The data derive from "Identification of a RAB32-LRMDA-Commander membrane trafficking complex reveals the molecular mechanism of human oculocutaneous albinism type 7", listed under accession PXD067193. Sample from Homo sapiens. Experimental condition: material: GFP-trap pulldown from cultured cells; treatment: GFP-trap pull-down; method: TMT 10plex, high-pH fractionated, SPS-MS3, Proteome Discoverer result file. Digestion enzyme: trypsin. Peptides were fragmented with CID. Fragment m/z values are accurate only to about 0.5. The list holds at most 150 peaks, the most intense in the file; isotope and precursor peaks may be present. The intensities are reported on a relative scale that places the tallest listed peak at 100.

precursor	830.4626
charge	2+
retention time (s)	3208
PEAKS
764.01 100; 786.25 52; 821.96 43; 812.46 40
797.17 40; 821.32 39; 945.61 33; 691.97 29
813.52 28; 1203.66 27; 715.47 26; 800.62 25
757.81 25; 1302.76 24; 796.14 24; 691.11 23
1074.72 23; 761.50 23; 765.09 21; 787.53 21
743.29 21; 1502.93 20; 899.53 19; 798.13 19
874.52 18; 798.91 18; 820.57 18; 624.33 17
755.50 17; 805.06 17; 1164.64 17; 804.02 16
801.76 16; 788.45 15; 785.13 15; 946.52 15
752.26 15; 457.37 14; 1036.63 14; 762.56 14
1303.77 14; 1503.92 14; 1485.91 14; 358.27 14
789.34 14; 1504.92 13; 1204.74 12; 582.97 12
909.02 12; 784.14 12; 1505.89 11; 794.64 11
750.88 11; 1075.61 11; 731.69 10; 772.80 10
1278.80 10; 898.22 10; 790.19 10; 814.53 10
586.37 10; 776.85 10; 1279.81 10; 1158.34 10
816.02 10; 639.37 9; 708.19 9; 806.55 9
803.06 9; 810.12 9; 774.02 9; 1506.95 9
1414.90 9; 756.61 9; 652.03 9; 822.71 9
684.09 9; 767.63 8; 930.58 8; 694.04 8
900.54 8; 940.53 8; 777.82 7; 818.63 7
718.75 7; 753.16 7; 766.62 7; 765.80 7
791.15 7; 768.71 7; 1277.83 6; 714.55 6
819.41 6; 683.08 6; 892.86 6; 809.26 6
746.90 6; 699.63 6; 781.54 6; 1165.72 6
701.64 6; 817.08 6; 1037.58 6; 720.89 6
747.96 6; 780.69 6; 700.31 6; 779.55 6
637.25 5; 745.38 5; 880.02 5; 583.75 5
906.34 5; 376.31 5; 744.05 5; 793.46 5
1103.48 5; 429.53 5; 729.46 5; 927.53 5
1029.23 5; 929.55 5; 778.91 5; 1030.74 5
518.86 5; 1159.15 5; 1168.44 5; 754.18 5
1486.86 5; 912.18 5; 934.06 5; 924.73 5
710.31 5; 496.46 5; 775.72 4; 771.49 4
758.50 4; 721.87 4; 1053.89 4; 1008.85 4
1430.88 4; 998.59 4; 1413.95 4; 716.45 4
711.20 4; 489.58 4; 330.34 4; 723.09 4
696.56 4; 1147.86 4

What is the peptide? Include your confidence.
[TMT6plex]-QVEEALHQLHAR
How sure: 99%

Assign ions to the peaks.
a1	330.34
b1	358.27
b2	457.37
y4	496.46
b3	586.37
y5	624.33
y11^2+	652.03
b4	715.47
b4 13C	716.45
a5	758.50
y6	761.50
y6 13C	762.56
precursor-18^2+	821.32
y7	874.52
b6	899.53
b6 13C	900.54
y8	945.61
y8 13C	946.52
b7	1036.63
b7 13C	1037.58
y9	1074.72
y9 13C	1075.61
b8	1164.64
b8 13C	1165.72
y10	1203.66
y10 13C	1204.74
b9	1277.83
y11	1302.76
y11 13C	1303.77
b10	1414.90
b11	1485.91
b11 13C	1486.86

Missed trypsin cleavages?
No missed sites.

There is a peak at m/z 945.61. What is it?
Peak m/z 945.61 -> y8: the last 8 residues (ALHQLHAR), charge 1+.

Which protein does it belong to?
26S proteasome non-ATPase regulatory subunit 9 (PSMD9, O00233), residues 92 to 103.